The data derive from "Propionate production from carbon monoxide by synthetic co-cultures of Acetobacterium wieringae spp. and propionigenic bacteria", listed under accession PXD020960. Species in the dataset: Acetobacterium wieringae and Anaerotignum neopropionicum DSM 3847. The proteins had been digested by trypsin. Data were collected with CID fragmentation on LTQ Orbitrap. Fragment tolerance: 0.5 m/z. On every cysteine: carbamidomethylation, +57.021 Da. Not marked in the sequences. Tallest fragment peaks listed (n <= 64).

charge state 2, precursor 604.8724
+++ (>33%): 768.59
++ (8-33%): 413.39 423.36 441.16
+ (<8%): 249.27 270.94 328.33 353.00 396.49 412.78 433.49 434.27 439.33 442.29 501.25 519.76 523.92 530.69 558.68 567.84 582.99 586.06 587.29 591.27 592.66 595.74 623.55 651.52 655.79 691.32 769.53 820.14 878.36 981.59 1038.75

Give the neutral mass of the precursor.
1207.730 Da, i.e. (m/z − 1.00728) × 2.

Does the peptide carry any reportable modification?
The answer is no.

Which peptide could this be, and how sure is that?
GLGGGVPIGGIIAK [firm, 99%]

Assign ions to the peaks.
413.39 a6, 423.36 b6-H2O, 434.27 y9 2+, 441.16 b6, 442.29 b6 13C, 519.76 y12 2+, 558.68 y6, 768.59 y8, 769.53 y8 13C

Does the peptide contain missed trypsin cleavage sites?
No missed cleavages.